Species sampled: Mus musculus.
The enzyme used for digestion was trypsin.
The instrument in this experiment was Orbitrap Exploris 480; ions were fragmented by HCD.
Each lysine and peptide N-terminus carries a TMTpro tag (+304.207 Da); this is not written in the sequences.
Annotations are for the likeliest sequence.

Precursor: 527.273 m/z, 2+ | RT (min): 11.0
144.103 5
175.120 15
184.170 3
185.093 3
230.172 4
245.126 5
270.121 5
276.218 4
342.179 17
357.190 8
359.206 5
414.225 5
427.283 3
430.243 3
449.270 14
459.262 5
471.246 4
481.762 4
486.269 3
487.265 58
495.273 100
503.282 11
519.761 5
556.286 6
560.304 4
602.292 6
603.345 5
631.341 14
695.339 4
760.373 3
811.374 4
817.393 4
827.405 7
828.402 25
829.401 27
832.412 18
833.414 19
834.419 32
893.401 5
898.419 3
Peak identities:
y1 +R 175.12
y3 +PS 359.21
y4 +A 430.24
y5 +G 487.27
y6 +D 602.29
b4 695.34
y2-17 245.13
y3-17 342.18
b2-64 503.28
b3-64 560.30
b4-64 631.34
precursor-64^2 495.27
Suggested sequence: M[+15.9949]DGAPSR
Assignment confidence: 0.99
Alternative assignments: none in contention
Modified residues: oxidation on M1 | Chemical formula: C36[13C]7H73N11[15N]2O15S | Theoretical neutral mass: 1052.5245 Da | Share of listed intensity explained: 51% | Bond coverage: 5 of 6 | Protein: Polypyrimidine tract-binding protein 2 (Ptbp2, Q91Z31) | Location: 53-59 | Observed mass: 1052.531 Da